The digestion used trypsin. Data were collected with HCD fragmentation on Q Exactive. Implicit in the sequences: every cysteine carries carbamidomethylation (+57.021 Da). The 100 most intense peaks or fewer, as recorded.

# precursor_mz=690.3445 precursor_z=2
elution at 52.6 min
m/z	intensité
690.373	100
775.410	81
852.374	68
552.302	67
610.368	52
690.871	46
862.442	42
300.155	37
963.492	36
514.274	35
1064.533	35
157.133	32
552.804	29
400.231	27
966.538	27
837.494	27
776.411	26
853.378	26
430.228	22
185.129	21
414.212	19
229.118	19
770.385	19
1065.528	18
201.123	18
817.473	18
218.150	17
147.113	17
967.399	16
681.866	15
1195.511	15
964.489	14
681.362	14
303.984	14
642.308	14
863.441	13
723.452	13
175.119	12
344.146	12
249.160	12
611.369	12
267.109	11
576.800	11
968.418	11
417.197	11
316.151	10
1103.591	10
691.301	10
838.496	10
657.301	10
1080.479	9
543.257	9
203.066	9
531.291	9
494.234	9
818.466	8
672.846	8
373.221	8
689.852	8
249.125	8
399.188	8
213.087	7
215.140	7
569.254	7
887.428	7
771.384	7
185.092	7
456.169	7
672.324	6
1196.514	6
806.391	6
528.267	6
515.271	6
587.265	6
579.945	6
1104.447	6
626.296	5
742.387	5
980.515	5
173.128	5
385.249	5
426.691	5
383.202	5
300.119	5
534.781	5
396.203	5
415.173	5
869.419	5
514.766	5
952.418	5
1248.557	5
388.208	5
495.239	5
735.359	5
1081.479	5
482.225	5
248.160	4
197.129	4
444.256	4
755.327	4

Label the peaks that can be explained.
  175.119 y1+
  373.221 y3+
  444.256 y4+
  531.291 y5+
  775.410 y7+
  388.208 y7++
  862.442 y8+
  963.492 y9+
  1064.533 y10+
  203.066 b2+
  316.151 b3+
  417.197 b4+
  399.188 b4-H2O+
  587.265 b6-H2O+
  776.411 y7+ M+1
  863.441 y8+ M+1
  964.489 y9+ M+1
  1065.528 y10+ M+1

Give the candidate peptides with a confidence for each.
SDITTSPFSAPTR
Probability correct: 99%

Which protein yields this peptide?
PH-interacting protein (PHIP, F1MPF7), residues 1452 to 1464.